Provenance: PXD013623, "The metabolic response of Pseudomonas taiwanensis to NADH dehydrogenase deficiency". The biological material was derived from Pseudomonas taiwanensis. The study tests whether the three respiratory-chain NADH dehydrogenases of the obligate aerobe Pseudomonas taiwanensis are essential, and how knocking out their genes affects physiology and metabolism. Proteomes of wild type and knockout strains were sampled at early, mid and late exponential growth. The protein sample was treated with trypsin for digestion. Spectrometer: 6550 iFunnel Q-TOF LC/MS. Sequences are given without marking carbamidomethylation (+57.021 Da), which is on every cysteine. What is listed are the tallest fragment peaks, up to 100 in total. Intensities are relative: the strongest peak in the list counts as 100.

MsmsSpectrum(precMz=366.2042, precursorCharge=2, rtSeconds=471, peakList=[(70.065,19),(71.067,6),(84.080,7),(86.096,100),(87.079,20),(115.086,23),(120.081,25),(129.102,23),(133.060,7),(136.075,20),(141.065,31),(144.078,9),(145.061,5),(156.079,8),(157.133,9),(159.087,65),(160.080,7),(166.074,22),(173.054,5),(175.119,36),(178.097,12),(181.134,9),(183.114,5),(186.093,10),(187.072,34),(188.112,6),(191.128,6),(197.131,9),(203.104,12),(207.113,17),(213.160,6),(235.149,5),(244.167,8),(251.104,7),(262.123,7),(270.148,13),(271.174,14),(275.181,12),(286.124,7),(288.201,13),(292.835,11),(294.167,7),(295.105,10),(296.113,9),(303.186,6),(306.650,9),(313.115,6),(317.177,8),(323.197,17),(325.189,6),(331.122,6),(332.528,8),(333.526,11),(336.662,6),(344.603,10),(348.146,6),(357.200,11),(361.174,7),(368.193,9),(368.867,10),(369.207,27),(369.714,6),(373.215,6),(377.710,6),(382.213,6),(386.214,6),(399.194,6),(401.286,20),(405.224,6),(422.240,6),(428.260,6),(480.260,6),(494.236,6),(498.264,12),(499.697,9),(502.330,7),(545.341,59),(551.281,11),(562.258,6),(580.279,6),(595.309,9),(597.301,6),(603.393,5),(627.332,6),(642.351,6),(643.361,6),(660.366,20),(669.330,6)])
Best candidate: ADGSIIR
Confidence in the match: 98%
Also possible: none
PTMs: none; Molecular formula: C30H54N10O11; Error: -4.8 ppm; Explained intensity: 29%; Bond coverage: 5 of 6; Precursor neutral mass: 730.394 Da
Peak identities: imm(L/I) (86.10), y1 (175.12), b2 (187.07), y2-NH3 (271.17), y2 (288.20), b4-H2O (313.12), b4 (331.12), prec-H2O++ (357.20), y3 (401.29), y5 (545.34), y6-H2O (642.35), y6 (660.37)